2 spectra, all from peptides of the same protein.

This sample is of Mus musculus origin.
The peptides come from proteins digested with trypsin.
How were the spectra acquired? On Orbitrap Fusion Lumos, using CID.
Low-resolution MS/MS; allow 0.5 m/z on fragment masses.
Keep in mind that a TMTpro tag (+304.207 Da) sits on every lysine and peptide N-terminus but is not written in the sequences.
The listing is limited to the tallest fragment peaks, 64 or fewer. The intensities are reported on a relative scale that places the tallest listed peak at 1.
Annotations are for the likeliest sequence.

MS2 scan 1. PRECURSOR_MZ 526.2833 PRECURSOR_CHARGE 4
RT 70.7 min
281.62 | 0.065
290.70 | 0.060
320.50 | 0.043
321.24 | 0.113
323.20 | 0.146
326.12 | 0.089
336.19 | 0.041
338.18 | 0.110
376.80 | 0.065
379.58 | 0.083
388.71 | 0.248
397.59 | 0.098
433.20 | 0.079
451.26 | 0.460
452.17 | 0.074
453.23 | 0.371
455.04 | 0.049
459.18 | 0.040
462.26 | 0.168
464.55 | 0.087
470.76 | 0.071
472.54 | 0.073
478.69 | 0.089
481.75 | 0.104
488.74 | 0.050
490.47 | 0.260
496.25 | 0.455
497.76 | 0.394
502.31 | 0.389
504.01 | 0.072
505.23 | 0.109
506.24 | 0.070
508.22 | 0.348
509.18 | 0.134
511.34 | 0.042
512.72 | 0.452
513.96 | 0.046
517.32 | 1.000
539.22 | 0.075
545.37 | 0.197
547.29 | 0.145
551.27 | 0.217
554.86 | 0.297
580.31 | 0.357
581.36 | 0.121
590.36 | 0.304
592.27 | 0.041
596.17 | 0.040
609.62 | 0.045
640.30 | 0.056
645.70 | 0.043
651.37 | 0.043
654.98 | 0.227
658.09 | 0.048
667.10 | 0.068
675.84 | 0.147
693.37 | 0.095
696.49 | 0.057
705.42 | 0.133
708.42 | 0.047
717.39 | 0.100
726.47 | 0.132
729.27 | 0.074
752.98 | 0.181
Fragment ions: 451.26 is y1 +K | 580.31 is y2 +E | 651.37 is y3 +A | 505.23 is y7^2+ | 554.86 is y8^2+ +V | 590.36 is y9^2+ +A | 654.98 is y10^2+ +E | 705.42 is y11^2+ +T | 592.27 is b3 +GET | 693.37 is b4 +T | 497.76 is b7^2+ +TEA | 547.29 is b8^2+ +V | 675.84 is b11^2+ +DAA | 726.47 is b12^2+ +T | 752.98 is b13-H2O^2+ | 452.17 is y1 13C | 581.36 is y2 13C
Best match: GETTTEAVDAATAEK 99%

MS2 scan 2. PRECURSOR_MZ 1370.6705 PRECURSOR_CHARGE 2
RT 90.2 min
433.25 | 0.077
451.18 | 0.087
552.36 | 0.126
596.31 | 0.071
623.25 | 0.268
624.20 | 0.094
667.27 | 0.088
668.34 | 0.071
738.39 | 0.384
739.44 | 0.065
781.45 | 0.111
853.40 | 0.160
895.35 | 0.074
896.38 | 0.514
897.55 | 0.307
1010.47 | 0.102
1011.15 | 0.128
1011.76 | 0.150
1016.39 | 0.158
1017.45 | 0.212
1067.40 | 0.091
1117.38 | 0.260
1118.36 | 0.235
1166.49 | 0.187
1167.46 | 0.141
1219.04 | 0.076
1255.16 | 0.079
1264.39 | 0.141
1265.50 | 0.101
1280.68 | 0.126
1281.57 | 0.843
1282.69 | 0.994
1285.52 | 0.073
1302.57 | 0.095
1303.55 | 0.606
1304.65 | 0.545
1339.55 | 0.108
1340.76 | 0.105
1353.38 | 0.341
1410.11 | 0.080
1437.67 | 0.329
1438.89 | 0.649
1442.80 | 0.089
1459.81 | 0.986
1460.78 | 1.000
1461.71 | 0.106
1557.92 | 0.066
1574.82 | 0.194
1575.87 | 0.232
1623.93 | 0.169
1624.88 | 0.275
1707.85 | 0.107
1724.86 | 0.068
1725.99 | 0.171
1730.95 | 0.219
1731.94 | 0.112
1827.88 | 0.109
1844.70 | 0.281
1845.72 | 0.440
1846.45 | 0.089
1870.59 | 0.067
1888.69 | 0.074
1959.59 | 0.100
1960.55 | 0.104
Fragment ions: 451.18 is y1 +K | 552.36 is y2 +T | 623.25 is y3 +A | 738.39 is y4 +D | 853.40 is y5 +D | 1016.39 is y6 +Y | 1117.38 is y7 +T | 1303.55 is y8 +W | 1459.81 is y10 +GV | 1574.82 is y11 +D | 1730.95 is y13 +GV | 1844.70 is y14 +N | 596.31 is b2 +QY | 667.27 is b3 +A | 781.45 is b4 +N | 896.38 is b5 +D | 1010.47 is b6 +N | 1067.40 is b7 +G | 1166.49 is b8 +V | 1281.57 is b9 +D | 1437.67 is b11 +GV | 1623.93 is b12 +W | 1724.86 is b13 +T | 1285.52 is y8-H2O | 1442.80 is y10-NH3 | 1557.92 is y11-NH3 | 1827.88 is y14-NH3 | 1264.39 is b9-NH3 | 1707.85 is b13-NH3 | 1870.59 is b14-NH3 | 624.20 is y3 13C | 739.44 is y4 13C | 897.55 is b5 13C | 1167.46 is b8 13C | 1265.50 is b9-NH3 13C | 1304.65 is y8 13C | 1460.78 is y10 13C | 1575.87 is y11 13C | 1731.94 is y13 13C
Best match: QYANDNGVDGVWTYDDATK 99%

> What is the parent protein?
Immunoglobulin G-binding protein G (spg, P06654, Streptococcus sp.).

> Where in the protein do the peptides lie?
GETTTEAVDAATAEK (240-254), QYANDNGVDGVWTYDDATK (328-346).

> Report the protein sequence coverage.
The protein has 448 residues and they cover 34 of them (8%).